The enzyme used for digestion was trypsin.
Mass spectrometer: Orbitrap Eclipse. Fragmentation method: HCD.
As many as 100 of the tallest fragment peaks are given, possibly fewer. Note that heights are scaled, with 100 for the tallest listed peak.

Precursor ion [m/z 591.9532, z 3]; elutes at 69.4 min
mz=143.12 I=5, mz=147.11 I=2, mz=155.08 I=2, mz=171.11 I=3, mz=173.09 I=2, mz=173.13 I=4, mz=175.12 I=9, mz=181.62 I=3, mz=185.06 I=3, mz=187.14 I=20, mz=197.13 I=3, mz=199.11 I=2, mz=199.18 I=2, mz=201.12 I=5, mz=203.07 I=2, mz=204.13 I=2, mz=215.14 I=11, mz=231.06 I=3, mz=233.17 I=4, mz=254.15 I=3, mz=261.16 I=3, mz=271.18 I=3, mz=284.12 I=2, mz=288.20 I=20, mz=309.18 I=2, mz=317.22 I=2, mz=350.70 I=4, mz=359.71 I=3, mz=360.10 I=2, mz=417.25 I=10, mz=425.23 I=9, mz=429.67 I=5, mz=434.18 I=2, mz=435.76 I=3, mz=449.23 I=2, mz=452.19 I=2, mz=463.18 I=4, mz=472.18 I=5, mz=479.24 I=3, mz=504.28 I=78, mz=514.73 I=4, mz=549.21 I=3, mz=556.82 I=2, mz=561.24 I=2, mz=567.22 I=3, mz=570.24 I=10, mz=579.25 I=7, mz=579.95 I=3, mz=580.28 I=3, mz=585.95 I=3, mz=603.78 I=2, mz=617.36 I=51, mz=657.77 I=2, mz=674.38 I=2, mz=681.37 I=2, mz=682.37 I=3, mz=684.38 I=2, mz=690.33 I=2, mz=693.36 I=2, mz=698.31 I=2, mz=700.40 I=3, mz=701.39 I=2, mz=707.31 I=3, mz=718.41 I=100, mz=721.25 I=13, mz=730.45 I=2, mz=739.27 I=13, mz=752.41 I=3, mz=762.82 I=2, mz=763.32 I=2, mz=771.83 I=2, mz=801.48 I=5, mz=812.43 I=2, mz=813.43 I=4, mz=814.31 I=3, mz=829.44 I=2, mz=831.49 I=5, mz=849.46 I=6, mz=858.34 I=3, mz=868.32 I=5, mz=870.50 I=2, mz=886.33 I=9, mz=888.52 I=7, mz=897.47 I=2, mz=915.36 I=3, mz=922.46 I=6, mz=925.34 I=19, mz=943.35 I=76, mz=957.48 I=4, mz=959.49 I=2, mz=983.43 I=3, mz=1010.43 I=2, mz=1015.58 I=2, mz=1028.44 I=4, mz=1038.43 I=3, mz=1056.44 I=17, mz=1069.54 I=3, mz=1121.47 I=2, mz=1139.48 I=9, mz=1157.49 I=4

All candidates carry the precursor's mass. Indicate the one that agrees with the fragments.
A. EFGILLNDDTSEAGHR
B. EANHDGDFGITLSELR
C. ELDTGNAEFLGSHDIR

Answer: B

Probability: 0.99
Matched peaks: internal GI-CO at 143.12 | internal GI at 171.11 | a2 at 173.09 | internal LS-CO at 173.13 | y1 at 175.12 | internal IT-CO at 187.14 | internal IT-H2O at 197.13 | internal LS at 201.12 | internal IT at 215.14 | y2-NH3 at 271.18 | y2 at 288.20 | y5²⁺ at 309.18 | y6-H2O²⁺ at 350.70 | y6²⁺ at 359.71 | y3 at 417.25 | b4-H2O at 434.18 | y8-H2O²⁺ at 435.76 | b4 at 452.19 | b9-H2O²⁺ at 463.18 | b9²⁺ at 472.18 | y4 at 504.28 | b5-H2O at 549.21 | b5 at 567.22 | b11-H2O²⁺ at 570.24 | b11²⁺ at 579.25 | precursor-H2O³⁺ at 585.95 | y5 at 617.36 | y6-H2O at 700.40 | y6 at 718.41 | b7-H2O at 721.25 | b7 at 739.27 | y7 at 831.49 | a8 at 858.34 | b8-H2O at 868.32 | y8-H2O at 870.50 | b8 at 886.33 | y8 at 888.52 | a9 at 915.36 | b9-H2O at 925.34 | b9 at 943.35 | a10 at 1028.44 | b10-H2O at 1038.43 | b10 at 1056.44 | b11-H2O at 1139.48 | b11 at 1157.49